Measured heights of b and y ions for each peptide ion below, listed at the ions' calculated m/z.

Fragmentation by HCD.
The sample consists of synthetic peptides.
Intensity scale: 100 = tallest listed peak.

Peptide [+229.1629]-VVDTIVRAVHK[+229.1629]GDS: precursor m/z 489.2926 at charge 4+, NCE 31
BEGIN PEAKS
mz = 106.050; h = 5; annotation = y1
mz = 329.239; h = 5; annotation = b1
mz = 386.711; h = 9; annotation = y5++
mz = 428.307; h = 5; annotation = b2
mz = 440.605; h = 27; annotation = b10+++
mz = 471.279; h = 100; annotation = y11+++
mz = 471.764; h = 5; annotation = y7++
mz = 542.340; h = 18; annotation = b8++
mz = 543.334; h = 73; annotation = b3
mz = 549.815; h = 5; annotation = y8++
mz = 559.691; h = 14; annotation = b11+++
mz = 591.874; h = 73; annotation = b9++
mz = 599.349; h = 32; annotation = y9++
mz = 617.040; h = 14; annotation = b13+++
mz = 635.356; h = 18; annotation = y4
mz = 644.382; h = 23; annotation = b4
mz = 655.891; h = 5; annotation = y10++
mz = 763.928; h = 5; annotation = y12++
mz = 813.462; h = 5; annotation = y13++
END PEAKS

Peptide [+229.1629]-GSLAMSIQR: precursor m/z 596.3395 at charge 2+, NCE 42
BEGIN PEAKS
mz = 175.119; h = 100; annotation = y1
mz = 287.192; h = 12; annotation = b1
mz = 303.178; h = 10; annotation = y2
mz = 374.224; h = 22; annotation = b2
mz = 487.308; h = 39; annotation = b3
mz = 503.294; h = 8; annotation = y4
mz = 558.345; h = 97; annotation = b4
mz = 634.334; h = 8; annotation = y5
mz = 689.385; h = 57; annotation = b5
mz = 705.371; h = 14; annotation = y6
mz = 776.417; h = 66; annotation = b6
mz = 818.455; h = 7; annotation = y7
mz = 889.501; h = 6; annotation = b7
mz = 905.487; h = 9; annotation = y8
mz = 1017.560; h = 13; annotation = b8
END PEAKS

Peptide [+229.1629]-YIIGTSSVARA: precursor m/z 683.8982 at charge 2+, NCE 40
BEGIN PEAKS
mz = 246.156; h = 7; annotation = y2
mz = 317.193; h = 6; annotation = y3
mz = 393.234; h = 100; annotation = b1
mz = 416.262; h = 5; annotation = y4
mz = 503.294; h = 6; annotation = y5
mz = 506.318; h = 62; annotation = b2
mz = 590.326; h = 7; annotation = y6
mz = 619.402; h = 30; annotation = b3
mz = 639.374; h = 10; annotation = b10++
mz = 676.423; h = 20; annotation = b4
mz = 691.373; h = 5; annotation = y7
mz = 748.395; h = 28; annotation = y8
mz = 777.471; h = 13; annotation = b5
mz = 861.479; h = 31; annotation = y9
mz = 864.503; h = 10; annotation = b6
mz = 951.535; h = 19; annotation = b7
mz = 974.563; h = 28; annotation = y10
mz = 1050.603; h = 4; annotation = b8
mz = 1121.640; h = 6; annotation = b9
END PEAKS

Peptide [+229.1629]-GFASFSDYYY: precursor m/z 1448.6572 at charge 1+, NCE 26
BEGIN PEAKS
mz = 287.192; h = 2; annotation = b1
mz = 434.260; h = 9; annotation = b2
mz = 505.297; h = 15; annotation = b3
mz = 592.329; h = 16; annotation = b4
mz = 739.398; h = 22; annotation = b5
mz = 826.430; h = 15; annotation = b6
mz = 941.457; h = 100; annotation = b7
mz = 1104.520; h = 65; annotation = b8
mz = 1267.583; h = 64; annotation = b9
END PEAKS

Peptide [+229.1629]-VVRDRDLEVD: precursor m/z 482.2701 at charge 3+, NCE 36
BEGIN PEAKS
mz = 134.045; h = 48; annotation = y1
mz = 233.113; h = 44; annotation = y2
mz = 292.708; h = 16; annotation = b3++
mz = 329.239; h = 12; annotation = b1
mz = 350.221; h = 44; annotation = b4++
mz = 428.272; h = 24; annotation = b5++
mz = 485.785; h = 64; annotation = b6++
mz = 542.327; h = 16; annotation = b7++
mz = 606.849; h = 100; annotation = b8++
mz = 656.383; h = 12; annotation = b9++
mz = 699.435; h = 8; annotation = b4
mz = 746.368; h = 16; annotation = y6
mz = 861.395; h = 8; annotation = y7
END PEAKS

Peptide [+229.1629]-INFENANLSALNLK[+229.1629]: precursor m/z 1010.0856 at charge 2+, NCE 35
BEGIN PEAKS
mz = 343.254; h = 78; annotation = b1
mz = 376.276; h = 100; annotation = y1
mz = 457.297; h = 59; annotation = b2
mz = 489.360; h = 51; annotation = y2
mz = 603.403; h = 66; annotation = y3
mz = 604.366; h = 32; annotation = b3
mz = 716.487; h = 41; annotation = y4
mz = 733.408; h = 54; annotation = b4
mz = 787.524; h = 31; annotation = y5
mz = 847.451; h = 39; annotation = b5
mz = 874.556; h = 53; annotation = y6
mz = 918.488; h = 34; annotation = b6
mz = 987.640; h = 24; annotation = y7
mz = 1032.531; h = 39; annotation = b7
mz = 1101.683; h = 25; annotation = y8
mz = 1145.615; h = 31; annotation = b8
mz = 1172.720; h = 17; annotation = y9
mz = 1232.647; h = 21; annotation = b9
mz = 1286.763; h = 25; annotation = y10
mz = 1303.684; h = 18; annotation = b10
mz = 1415.806; h = 13; annotation = y11
mz = 1416.768; h = 20; annotation = b11
mz = 1530.811; h = 11; annotation = b12
mz = 1562.874; h = 7; annotation = y12
mz = 1643.895; h = 7; annotation = b13
mz = 1676.917; h = 15; annotation = y13
END PEAKS

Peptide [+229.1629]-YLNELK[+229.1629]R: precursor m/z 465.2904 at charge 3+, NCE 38
BEGIN PEAKS
mz = 175.119; h = 54; annotation = y1
mz = 266.692; h = 4; annotation = y2++
mz = 323.234; h = 35; annotation = y3++
mz = 387.755; h = 3; annotation = y4++
mz = 393.234; h = 40; annotation = b1
mz = 444.777; h = 6; annotation = y5++
mz = 501.319; h = 20; annotation = y6++
mz = 506.318; h = 24; annotation = b2
mz = 532.377; h = 2; annotation = y2
mz = 610.376; h = 36; annotation = b6++
mz = 620.361; h = 100; annotation = b3
mz = 645.461; h = 2; annotation = y3
mz = 749.403; h = 27; annotation = b4
mz = 862.487; h = 6; annotation = b5
mz = 888.546; h = 2; annotation = y5
mz = 1001.630; h = 2; annotation = y6
END PEAKS

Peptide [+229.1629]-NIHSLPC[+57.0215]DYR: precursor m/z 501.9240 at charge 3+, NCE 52
BEGIN PEAKS
mz = 175.119; h = 19; annotation = y1
mz = 297.682; h = 4; annotation = b3++
mz = 338.182; h = 42; annotation = y2
mz = 341.198; h = 3; annotation = b4++
mz = 344.213; h = 100; annotation = b1
mz = 453.209; h = 1; annotation = y3
mz = 457.297; h = 56; annotation = b2
mz = 594.356; h = 3; annotation = b3
mz = 613.240; h = 3; annotation = y4
mz = 681.388; h = 1; annotation = b4
mz = 710.293; h = 3; annotation = y5
END PEAKS

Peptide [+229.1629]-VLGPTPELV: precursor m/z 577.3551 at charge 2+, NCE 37
BEGIN PEAKS
mz = 118.086; h = 4; annotation = y1
mz = 231.170; h = 26; annotation = y2
mz = 329.239; h = 32; annotation = b1
mz = 360.213; h = 2; annotation = y3
mz = 442.323; h = 34; annotation = b2
mz = 457.266; h = 10; annotation = y4
mz = 499.344; h = 46; annotation = b3
mz = 596.397; h = 5; annotation = b4
mz = 697.445; h = 100; annotation = b5
mz = 923.540; h = 64; annotation = b7
mz = 1036.624; h = 2; annotation = b8
END PEAKS

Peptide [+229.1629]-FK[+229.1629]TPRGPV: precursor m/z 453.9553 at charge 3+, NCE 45
BEGIN PEAKS
mz = 118.086; h = 2; annotation = y1
mz = 215.139; h = 97; annotation = y2
mz = 272.160; h = 23; annotation = y3
mz = 367.752; h = 71; annotation = b2++
mz = 377.239; h = 37; annotation = b1
mz = 418.276; h = 100; annotation = b3++
mz = 428.262; h = 7; annotation = y4
mz = 466.802; h = 11; annotation = b4++
mz = 492.314; h = 9; annotation = y7++
mz = 525.314; h = 41; annotation = y5
mz = 626.362; h = 12; annotation = y6
mz = 734.497; h = 4; annotation = b2
END PEAKS